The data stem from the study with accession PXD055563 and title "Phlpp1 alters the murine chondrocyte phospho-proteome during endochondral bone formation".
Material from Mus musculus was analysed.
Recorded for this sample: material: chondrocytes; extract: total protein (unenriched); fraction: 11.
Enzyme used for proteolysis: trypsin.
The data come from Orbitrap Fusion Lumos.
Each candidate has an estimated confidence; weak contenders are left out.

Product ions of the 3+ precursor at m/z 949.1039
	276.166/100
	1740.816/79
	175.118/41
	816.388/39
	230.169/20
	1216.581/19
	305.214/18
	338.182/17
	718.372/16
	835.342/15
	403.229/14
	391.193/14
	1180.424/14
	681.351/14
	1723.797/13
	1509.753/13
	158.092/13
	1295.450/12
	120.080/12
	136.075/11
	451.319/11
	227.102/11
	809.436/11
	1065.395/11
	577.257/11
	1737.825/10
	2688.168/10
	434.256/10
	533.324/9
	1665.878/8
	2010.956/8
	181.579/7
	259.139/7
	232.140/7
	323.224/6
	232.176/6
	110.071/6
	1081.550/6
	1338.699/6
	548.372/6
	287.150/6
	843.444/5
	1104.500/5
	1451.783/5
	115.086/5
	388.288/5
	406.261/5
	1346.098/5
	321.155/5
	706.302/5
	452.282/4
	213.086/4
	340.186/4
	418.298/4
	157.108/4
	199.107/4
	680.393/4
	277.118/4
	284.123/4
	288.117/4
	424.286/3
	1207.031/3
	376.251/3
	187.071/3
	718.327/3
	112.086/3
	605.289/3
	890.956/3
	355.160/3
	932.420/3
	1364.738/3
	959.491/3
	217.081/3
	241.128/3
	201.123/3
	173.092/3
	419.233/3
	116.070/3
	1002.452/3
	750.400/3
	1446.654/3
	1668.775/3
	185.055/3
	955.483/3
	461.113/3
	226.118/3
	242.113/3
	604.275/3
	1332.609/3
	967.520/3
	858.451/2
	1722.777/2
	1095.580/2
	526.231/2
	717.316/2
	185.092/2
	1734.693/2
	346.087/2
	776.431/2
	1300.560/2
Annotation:
112.086	immonium R-17
120.080	immonium F
157.108	y1-18
158.092	y1-17
175.118	y1
259.139	y2-17
276.166	y2
305.214	cleaved tag
340.186	int. PEL
346.087	int. N[Deamidated]DD
391.193	y3
406.261	a1
434.256	b1
461.113	int. N[Deamidated]DDD
533.324	b2
577.257	y5
680.393	b3
706.302	y6
809.436	b4
835.342	y7
890.956	b12(2+)
1065.395	y9
1095.580	b6-17
1180.424	y10
1295.450	y11
1338.699	b8
1451.783	b9
1665.878	b11
2010.956	b14
Hits:
* [TMTpro]-EVFEFRPELVN[Deamidated]DDDEEADDTR (0.99)
Mods: a TMTpro tag on the N-terminus and deamidation on N11 | Precursor mass error: +0.0 ppm | Intensity explained: 42% | Cleavages seen: 15 of 20 | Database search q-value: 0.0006